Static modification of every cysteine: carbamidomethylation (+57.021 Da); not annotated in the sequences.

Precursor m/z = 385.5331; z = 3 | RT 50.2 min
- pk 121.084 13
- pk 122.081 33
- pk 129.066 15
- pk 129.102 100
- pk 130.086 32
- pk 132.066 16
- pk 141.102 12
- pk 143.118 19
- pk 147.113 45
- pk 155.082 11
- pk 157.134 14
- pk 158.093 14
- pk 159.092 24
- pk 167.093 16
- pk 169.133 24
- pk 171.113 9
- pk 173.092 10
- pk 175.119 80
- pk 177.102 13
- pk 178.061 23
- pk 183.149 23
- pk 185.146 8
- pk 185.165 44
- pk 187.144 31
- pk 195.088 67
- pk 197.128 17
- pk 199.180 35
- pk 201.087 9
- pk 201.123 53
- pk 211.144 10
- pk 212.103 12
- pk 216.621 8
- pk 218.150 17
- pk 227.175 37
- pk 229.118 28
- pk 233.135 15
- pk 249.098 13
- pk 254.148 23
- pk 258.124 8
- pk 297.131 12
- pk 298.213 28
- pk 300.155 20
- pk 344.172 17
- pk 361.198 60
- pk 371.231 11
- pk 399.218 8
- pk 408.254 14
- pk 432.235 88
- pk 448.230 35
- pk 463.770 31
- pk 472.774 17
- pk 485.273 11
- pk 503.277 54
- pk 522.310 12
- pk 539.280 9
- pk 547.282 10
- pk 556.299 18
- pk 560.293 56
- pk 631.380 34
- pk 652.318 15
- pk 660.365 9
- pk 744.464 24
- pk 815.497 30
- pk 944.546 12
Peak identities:
- 175.119: y1
- 361.198: y2
- 432.235: y3
- 216.621: y3^2
- 503.277: y4
- 560.293: y5
- 195.088: b2
- 448.230: b5
- 652.318: b7
- 158.093: y1-NH3
- 344.172: y2-NH3
- 167.093: a2
- 254.148: int. PVG
- 159.092: Imm-W
Candidate sequences:
- GHPVGFGAAWR, very strong, 99%
Formula: C54H75N17O12
Calculated monoisotopic mass: 1153.5781 Da
Matched intensity: 35%
Bonds covered: 7 of 10
Source protein: MobA-like NTP transferase domain-containing protein (Rmet_0358, Q1LRI2)
Position in protein: 146-156
Residues whose order the peaks leave open: G1-H2, P3-G5

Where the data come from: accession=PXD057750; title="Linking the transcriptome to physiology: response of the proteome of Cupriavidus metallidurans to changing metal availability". Sample from Cupriavidus metallidurans CH34. Sample details: medium: Tris-buffered mineral salt medium with sodium gluconate. Peptides were produced with trypsin as the protease. Acquired on Orbitrap Exploris 480 with HCD.